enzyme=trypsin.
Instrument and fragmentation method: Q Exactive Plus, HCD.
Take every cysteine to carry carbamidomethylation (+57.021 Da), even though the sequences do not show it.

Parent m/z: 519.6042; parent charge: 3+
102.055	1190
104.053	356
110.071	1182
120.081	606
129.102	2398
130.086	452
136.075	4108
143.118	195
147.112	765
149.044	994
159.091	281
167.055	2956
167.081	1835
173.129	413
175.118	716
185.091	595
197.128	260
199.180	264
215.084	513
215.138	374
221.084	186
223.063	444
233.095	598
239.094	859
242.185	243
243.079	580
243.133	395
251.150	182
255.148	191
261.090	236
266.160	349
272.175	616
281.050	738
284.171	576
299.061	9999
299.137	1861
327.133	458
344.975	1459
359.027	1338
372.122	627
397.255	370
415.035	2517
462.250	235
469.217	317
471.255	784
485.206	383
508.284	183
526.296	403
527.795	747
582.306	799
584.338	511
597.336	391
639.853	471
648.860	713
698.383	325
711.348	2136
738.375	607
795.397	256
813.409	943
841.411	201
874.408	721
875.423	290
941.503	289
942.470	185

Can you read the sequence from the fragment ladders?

From precursor m/z 519.6042 and charge 3+, the neutral mass comes to 1555.791 Da.

y ions in order from the C-terminus, measured from water plus a proton (19.018):
y1 147.112: +128.094 = K
y2 284.171: +137.059 = H
y3 397.255: +113.084 = L/I
y4 526.296: +129.041 = E
y5 597.336: +71.040 = A
y6 698.383: +101.047 = T
y7 813.409: +115.026 = D
y8 941.503: +128.094 = K
From the last y ion up to MH+: 615.30 = a stretch that the mass alone does not identify

These singly charged ions give only part of the sequence: [615.30]KDTAELHK. Leu and Ile weigh the same, so both are written L.

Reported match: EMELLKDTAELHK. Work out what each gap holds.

- EMELL: calculated 615.294, observed 615.30
Calculated mass 1555.792 Da; observed 1555.791 Da.

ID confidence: high, 99%
Peak identities:
y(1): 147.112
y(2): 284.171
y(3): 397.255
y(4): 526.296
y(5): 597.336
y(6): 698.383
y(7): 813.409
y(8): 941.503
y(8) 2+: 471.255
y(9) 2+: 527.795
y(10) 2+: 584.338
y(11) 2+: 648.860
b(2): 261.090
y(1)-H2O: 129.102
y(1)-NH3: 130.086
y(2)-H2O: 266.160
y(4)-H2O: 508.284
y(7)-H2O: 795.397
y(8)-H2O 2+: 462.250
y(11)-H2O 2+: 639.853
b(2)-H2O: 243.079
b(3)-H2O: 372.122
b(4)-H2O: 485.206
b(7)-H2O: 841.411
a(1): 102.055
a(2): 233.095
immonium M: 104.053
immonium H: 110.071